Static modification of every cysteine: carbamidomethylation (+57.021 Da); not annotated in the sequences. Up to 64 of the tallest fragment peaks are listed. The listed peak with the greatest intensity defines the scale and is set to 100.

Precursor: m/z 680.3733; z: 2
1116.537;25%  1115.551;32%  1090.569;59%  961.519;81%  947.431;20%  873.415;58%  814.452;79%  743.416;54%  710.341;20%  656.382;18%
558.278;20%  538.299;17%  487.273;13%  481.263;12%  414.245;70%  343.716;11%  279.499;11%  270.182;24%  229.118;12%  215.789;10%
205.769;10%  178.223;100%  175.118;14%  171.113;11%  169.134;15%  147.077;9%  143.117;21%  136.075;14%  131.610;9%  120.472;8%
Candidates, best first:
1. GIVEFASK[GG]PAAR, probability 0.99
Modified residues: a diglycine remnant of ubiquitin on K8
Elemental formula: C60H98N18O18
Calculated mass: 1358.7306 Da
Mass error: +1.0 ppm
Protein: Splicing factor, proline- and glutamine-rich (SFPQ, P23246)
Location: 414-425
Organism: Homo sapiens
Precursor neutral mass: 1358.732 Da
Matched peaks: y1 +R = 175.118; y4 +PAA = 414.245; y5 +K[GG] = 656.382; y6 +S = 743.416; y7 +A = 814.452; y8 +F = 961.519; y8^2+ = 481.263; y9 +E = 1090.569; b2 +GI = 171.113; b3 +V = 270.182; a2 = 143.117; int. VE = 229.118

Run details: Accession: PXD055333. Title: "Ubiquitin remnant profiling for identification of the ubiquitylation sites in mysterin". Sample: Homo sapiens. The sample: strain: HEK293T; material: cells; genotype: mysterin RZ finger mutant (H4509A) overexpression; extract: K-ε-GG ubiquitin remnant peptide enrichment. Proteins were digested with trypsin. Instrument = Orbitrap Fusion Lumos; fragmentation = HCD.